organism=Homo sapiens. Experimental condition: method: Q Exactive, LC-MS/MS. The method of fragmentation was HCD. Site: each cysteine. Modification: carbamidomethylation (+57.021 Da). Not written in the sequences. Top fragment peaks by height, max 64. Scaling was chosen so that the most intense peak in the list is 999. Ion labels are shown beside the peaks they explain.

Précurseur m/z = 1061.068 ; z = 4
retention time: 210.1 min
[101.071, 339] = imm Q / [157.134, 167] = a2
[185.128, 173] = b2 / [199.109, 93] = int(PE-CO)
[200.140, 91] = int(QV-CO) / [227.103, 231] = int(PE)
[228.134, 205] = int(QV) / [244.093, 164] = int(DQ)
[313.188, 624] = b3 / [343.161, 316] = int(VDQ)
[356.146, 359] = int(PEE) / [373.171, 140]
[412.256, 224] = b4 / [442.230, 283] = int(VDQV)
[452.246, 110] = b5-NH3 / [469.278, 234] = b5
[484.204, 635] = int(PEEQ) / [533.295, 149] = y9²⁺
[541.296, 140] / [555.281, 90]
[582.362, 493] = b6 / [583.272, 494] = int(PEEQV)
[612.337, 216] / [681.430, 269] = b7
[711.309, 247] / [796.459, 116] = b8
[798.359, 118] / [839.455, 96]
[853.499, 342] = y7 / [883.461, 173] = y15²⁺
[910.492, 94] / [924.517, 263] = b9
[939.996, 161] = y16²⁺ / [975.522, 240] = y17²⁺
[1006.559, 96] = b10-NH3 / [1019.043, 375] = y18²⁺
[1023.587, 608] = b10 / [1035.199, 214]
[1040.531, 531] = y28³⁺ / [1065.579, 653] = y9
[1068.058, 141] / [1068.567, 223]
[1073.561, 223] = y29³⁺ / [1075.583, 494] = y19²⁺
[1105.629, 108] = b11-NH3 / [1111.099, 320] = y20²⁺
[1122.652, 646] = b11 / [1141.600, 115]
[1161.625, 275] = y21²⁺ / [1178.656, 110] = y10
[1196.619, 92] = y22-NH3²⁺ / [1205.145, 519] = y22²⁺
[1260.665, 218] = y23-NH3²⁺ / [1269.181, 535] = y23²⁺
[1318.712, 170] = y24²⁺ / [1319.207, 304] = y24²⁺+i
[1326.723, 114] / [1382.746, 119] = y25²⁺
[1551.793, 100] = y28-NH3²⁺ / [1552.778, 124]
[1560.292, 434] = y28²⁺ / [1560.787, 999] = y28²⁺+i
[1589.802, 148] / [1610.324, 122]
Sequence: ALQVGIVDQVVPEEQVQSTALSAIAQWMAIPDHARQLTK - 0.99
Calculated monoisotopic mass: 4240.2314 Da
Share of listed intensity explained: 86%
Species: Homo sapiens